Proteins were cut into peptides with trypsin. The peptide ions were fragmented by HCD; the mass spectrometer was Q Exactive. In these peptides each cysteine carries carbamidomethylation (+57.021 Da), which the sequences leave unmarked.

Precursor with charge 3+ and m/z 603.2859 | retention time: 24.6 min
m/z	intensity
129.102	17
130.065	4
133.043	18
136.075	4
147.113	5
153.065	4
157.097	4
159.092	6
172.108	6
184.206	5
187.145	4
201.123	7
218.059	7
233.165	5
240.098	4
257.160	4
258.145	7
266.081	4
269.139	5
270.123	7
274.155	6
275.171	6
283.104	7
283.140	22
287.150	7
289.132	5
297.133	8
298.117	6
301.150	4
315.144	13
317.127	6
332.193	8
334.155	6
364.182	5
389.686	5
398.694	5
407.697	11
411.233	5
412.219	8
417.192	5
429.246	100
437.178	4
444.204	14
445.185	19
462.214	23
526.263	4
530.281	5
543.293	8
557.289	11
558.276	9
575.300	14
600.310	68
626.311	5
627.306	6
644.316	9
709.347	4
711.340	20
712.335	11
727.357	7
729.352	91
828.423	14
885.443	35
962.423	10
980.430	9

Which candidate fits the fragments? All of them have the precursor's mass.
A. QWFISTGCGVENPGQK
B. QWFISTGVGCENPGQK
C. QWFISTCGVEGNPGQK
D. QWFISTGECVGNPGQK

Answer: C
b and y ions that find a matching peak: 10 for A, 8 for B, 13 for C and 9 for D.

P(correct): 99%
Assignments:
| m/z | ion |
|---|---|
| 147.113 | y1 |
| 275.171 | y2 |
| 332.193 | y3 |
| 429.246 | y4 |
| 543.293 | y5 |
| 600.310 | y6 |
| 729.352 | y7 |
| 828.423 | y8 |
| 885.443 | y9 |
| 315.144 | b2 |
| 462.214 | b3 |
| 575.300 | b4 |
| 980.430 | b8 |
| 129.102 | y1-H2O |
| 257.160 | y2-H2O |
| 258.145 | y2-NH3 |
| 411.233 | y4-H2O |
| 412.219 | y4-NH3 |
| 526.263 | y5-NH3 |
| 711.340 | y7-H2O |
| 297.133 | b2-H2O |
| 298.117 | b2-NH3 |
| 444.204 | b3-H2O |
| 445.185 | b3-NH3 |
| 557.289 | b4-H2O |
| 558.276 | b4-NH3 |
| 644.316 | b5-H2O |
| 962.423 | b8-H2O |
| 287.150 | a2 |
| 157.097 | internal GV |
| 201.123 | internal IS |
| 218.059 | internal CG |
| 283.140 | internal PGQ |
| 317.127 | internal CGV |
| 334.155 | internal WF |
| 133.043 | immonium C(cam) |
| 159.092 | immonium W |